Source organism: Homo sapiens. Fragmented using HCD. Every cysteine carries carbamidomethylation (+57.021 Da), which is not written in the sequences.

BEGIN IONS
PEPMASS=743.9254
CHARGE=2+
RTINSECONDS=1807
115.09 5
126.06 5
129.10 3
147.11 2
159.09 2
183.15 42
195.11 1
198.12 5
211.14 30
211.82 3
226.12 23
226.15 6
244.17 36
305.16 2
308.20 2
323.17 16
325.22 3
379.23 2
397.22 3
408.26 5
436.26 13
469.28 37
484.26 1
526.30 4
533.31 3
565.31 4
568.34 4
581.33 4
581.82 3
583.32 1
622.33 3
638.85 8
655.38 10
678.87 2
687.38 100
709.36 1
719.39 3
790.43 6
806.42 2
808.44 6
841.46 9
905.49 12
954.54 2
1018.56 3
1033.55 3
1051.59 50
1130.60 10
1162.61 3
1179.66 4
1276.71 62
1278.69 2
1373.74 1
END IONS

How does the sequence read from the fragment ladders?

The precursor's neutral mass is 1485.836 Da, given m/z 743.9254 and charge 2+.

y ladder (C-terminus first), start = water + proton (19.018):
y1 147.11: +128.09 = K
y2 244.17: +97.06 = P
y4 469.28: +225.11 = a gap that fits P + Q (order open)
y5 568.34: +99.06 = V
y6 655.38: +87.04 = S
y7 841.46: +186.08 = W
y8 954.54: +113.08 = L/I
y9 1051.59: +97.05 = P
y10 1179.66: +128.07 = Q
y11 1276.71: +97.05 = P
Remaining mass between the last y ion and MH+: 210.13 = a gap that fits L/I + P (order open)

b fragments, read from the N-terminus, starting with one proton (1.007):
b2 211.14: +210.13 = a gap that fits L/I + P (order open)
b3 308.20: +97.06 = P
b4 436.26: +128.06 = Q
b5 533.31: +97.05 = P
b ion 1018.56: +485.25 = an unassigned stretch

Putting the steps together: <210.13>PQPLWSV<225.11>PK. This is not a full sequence. L is written for L/I.

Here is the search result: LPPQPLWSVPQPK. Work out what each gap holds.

LP accounts for the 210.13 gap (calc. 210.137).
PQ accounts for the 225.11 gap (calc. 225.111).
Total: 1485.834 Da calculated, 1485.836 Da from the precursor.

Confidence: almost certain, 99%
Annotation: 129.10 [y1-H2O], 147.11 [y1], 159.09 [immonium W], 183.15 [a2], 195.11 [internal PP], 198.12 [internal PQ-CO], 211.14 [b2], 226.12 [internal PQ], 226.15 [y2-H2O], 244.17 [y2], 308.20 [b3], 323.17 [internal PPQ], 397.22 [internal PLW], 408.26 [a4], 436.26 [b4], 469.28 [y4], 484.26 [internal PLWS], 526.30 [y9(2+)], 533.31 [b5], 568.34 [y5], 581.33 [y10-H2O(2+)], 583.32 [internal PLWSV], 622.33 [internal PQPLW], 638.85 [y11(2+)], 655.38 [y6], 678.87 [y12-NH3(2+)], 687.38 [y12(2+)], 709.36 [internal PQPLWS], 719.39 [internal PPQPLW], 841.46 [y7], 954.54 [y8], 1018.56 [b9], 1051.59 [y9], 1179.66 [y10], 1276.71 [y11]